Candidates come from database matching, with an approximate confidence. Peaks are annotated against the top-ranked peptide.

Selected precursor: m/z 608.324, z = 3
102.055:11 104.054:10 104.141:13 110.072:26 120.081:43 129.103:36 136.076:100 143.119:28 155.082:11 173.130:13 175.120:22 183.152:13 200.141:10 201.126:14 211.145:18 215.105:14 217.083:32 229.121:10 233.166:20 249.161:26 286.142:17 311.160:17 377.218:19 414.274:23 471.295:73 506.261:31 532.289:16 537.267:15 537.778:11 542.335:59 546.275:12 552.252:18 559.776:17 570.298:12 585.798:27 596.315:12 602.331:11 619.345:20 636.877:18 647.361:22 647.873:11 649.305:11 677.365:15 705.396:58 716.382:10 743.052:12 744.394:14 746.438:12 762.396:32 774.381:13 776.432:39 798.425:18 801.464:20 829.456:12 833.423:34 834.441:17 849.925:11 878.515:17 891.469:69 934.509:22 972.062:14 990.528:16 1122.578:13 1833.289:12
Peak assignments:
414.274	y4
471.295	y5
542.335	y6
705.396	y7
776.432	y8
891.469	y9
990.528	y10
552.252	b5
649.305	b6
762.396	b7
833.423	b8
129.103	y1-H2O
744.394	y15-H2O²⁺
155.082	internal GP
183.152	internal PL-CO
211.145	internal PL
215.105	internal VD
286.142	internal AVD
104.054	imm. M
120.081	imm. F
136.076	imm. Y
Call: FGLM[Oxidation]SPLAVDAYAGPGLK [very high]
Modifications: oxidation on M4
Molecular formula: C84H131N19O24S
Monoisotopic mass: 1821.9335 Da
Explained intensity: 50%
Bonds covered: 10 of 17
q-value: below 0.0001
From protein: Carbon monoxide dehydrogenase (DEACI_1305, A0A8S0WZ83)
Species: Acididesulfobacillus acetoxydans
Measured neutral mass: 1821.950 Da
Order taken from the database: F1-S5, P15-K18

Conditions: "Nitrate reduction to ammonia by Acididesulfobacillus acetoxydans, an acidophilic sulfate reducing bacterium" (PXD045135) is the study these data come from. Material from Acididesulfobacillus acetoxydans was analysed. The peptides result from digestion with trypsin. The instrument was Orbitrap Exploris 480, and the fragmentation method was HCD.